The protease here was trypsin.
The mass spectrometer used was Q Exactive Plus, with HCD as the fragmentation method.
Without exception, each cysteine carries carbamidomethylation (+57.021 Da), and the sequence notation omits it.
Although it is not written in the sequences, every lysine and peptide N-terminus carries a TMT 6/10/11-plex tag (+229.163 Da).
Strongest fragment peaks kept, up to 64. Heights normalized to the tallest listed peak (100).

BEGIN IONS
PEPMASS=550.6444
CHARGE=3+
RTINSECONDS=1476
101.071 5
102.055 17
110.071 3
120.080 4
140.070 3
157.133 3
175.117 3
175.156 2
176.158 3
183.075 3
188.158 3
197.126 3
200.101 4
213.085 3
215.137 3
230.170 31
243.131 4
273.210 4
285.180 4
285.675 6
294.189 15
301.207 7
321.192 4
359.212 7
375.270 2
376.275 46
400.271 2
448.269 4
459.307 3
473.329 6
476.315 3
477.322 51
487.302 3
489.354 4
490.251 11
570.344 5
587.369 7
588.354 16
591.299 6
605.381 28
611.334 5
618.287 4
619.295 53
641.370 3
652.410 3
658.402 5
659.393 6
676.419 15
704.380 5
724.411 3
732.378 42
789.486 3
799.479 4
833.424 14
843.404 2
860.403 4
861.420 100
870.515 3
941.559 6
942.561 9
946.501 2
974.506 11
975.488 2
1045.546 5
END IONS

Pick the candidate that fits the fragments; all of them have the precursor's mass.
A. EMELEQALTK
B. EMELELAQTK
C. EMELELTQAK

Candidate B. Number of matched b and y ions: 7 for A, 11 for B and 8 for C.

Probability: 99%
Peaks accounted for:
101.071,imm(Q)
102.055,imm(E)
200.101,int AQ
215.137,int EL-CO
230.170,whole tag
243.131,int EL
294.189,y3-H2O++
359.212,b1+
376.275,y1+
459.307,y2-H2O+
477.322,y2+
490.251,b2+
587.369,y3-H2O+
588.354,y3-NH3+
591.299,a3+
605.381,y3+
619.295,b3+
658.402,y4-H2O+
659.393,y4-NH3+
676.419,y4+
704.380,a4+
732.378,b4+
833.424,a5+
843.404,b5-H2O+
861.420,b5+
974.506,b6+
1045.546,b7+